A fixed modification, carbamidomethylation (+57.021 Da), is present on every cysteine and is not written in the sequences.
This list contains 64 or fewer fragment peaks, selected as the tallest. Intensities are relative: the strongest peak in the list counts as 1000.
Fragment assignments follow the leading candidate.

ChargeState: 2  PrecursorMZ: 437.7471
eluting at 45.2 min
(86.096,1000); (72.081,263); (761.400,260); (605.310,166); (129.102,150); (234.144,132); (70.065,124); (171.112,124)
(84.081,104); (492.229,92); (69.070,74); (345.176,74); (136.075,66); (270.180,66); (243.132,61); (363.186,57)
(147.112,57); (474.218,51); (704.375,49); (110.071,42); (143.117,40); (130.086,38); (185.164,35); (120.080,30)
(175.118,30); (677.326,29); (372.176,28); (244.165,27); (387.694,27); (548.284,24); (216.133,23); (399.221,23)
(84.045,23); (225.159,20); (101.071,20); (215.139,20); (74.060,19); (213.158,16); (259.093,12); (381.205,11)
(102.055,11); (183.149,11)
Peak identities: 86.096 immonium L/I, 72.081 immonium V, 761.400 y7+, 605.310 y5+, 129.102 y1-H2O+, 234.144 y2+, 171.112 b2+, 84.081 immonium K-NH3, 492.229 y4+, 345.176 y3-H2O+, 270.180 b3+, 243.132 internal LE, 363.186 y3+, 147.112 y1+, 474.218 y4-H2O+, 704.375 y6+, 143.117 a2+, 130.086 y1-NH3+, 185.164 internal VL-CO, 372.176 internal LEE, 216.133 y2-H2O+, 399.221 internal GVLE, 84.045 immonium E-H2O, 215.139 internal LE-CO, 213.158 internal VL, 259.093 internal EE, 381.205 y7++, 102.055 immonium E
Top candidate: IGVLEESK - confident
Modified residues: none
Theoretical neutral mass: 873.4807 Da
Precursor error: -1.3 ppm
Intensity explained: 85%
Measured neutral mass: 873.480 Da
Residues the ladder does not order: none

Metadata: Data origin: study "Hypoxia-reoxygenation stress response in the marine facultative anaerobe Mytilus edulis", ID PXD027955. Organism of origin: Mytilus edulis. Sample details: material: digestive gland mitochondria; extract: phosphoprotein enrichment; treatment: hypoxia-reoxygenation (10 min anoxia, 15 min reoxygenation). Protein digestion was performed with trypsin. Measurements were performed with Q Exactive as the instrument.